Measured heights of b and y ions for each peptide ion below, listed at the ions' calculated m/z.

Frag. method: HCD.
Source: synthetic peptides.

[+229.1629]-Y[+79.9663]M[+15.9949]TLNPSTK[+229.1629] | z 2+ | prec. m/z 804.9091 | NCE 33
{376.2757, 32} <y1+>
{473.1999, 18} <b1+>
{477.3234, 17} <y2+>
{564.3555, 6} <y3+>
{620.2353, 6} <b2+>
{661.4082, 100} <y4+>
{721.2830, 4} <b3+>
{775.4511, 35} <y5+>
{834.3670, 10} <b4+>
{888.5352, 15} <y6+>
{948.4099, 36} <b5+>
{989.5829, 10} <y7+>
{1136.6183, 3} <y8+>

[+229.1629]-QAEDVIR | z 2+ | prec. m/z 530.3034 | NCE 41
{175.1190, 100} <y1+>
{288.2030, 9} <y2+>
{358.2288, 14} <b1+>
{387.2714, 37} <y3+>
{429.2659, 9} <b2+>
{502.2984, 8} <y4+>
{558.3085, 8} <b3+>
{673.3354, 74} <b4+>
{702.3781, 9} <y6+>
{772.4039, 21} <b5+>

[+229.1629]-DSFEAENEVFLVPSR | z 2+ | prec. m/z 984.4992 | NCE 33
{175.1190, 25} <y1+>
{262.1510, 3} <y2+>
{345.1971, 58} <b1+>
{359.2037, 100} <y3+>
{432.2292, 28} <b2+>
{458.2722, 22} <y4+>
{571.3562, 12} <y5+>
{579.2976, 21} <b3+>
{708.3402, 40} <b4+>
{718.4246, 17} <y6+>
{779.3773, 18} <b5+>
{817.4930, 20} <y7+>
{908.4199, 25} <b6+>
{946.5356, 6} <y8+>
{1022.4628, 10} <b7+>
{1060.5786, 15} <y9+>
{1151.5054, 25} <b8+>
{1189.6212, 8} <y10+>
{1250.5739, 15} <b9+>
{1260.6583, 18} <y11+>
{1389.7009, 6} <y12+>
{1397.6422, 11} <b10+>
{1510.7263, 7} <b11+>
{1536.7693, 3} <y13+>
{1609.7947, 5} <b12+>
{1623.8013, 8} <y14+>